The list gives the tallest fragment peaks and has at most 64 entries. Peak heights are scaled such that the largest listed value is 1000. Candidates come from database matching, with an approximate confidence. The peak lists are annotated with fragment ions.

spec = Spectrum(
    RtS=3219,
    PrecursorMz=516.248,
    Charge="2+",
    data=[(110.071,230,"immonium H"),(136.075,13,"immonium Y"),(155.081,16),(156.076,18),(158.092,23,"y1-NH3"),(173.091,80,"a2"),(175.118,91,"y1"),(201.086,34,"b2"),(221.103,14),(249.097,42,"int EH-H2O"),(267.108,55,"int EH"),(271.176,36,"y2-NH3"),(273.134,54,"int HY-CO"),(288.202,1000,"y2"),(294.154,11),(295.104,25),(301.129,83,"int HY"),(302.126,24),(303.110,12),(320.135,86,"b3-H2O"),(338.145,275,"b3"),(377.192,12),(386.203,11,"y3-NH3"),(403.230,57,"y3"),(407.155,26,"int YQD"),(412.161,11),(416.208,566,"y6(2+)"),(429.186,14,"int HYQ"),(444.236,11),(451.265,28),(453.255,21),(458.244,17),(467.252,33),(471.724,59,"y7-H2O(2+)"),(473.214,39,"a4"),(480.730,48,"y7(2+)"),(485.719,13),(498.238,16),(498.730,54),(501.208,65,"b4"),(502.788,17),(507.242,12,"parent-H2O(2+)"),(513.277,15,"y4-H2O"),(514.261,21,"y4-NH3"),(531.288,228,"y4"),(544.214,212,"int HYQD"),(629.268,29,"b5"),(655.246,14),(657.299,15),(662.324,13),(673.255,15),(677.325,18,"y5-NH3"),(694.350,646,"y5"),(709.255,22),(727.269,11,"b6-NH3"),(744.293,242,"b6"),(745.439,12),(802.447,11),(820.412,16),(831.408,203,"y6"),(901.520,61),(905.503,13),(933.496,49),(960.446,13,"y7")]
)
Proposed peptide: AEHYQDLR, 99%
Molecular formula: C44H66N14O15; Explained intensity: 89%; Bond coverage: 7 of 7; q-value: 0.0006; Organism: Homo sapiens; Precursor neutral mass: 1030.481 Da; Residues the ladder does not order: none

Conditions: The sample originates from Homo sapiens. Conditions of this sample: strain: HEK293T; material: cells; treatment: bait: NME4. Protease used: trypsin. Spectra were recorded on Q Exactive HF using HCD fragmentation.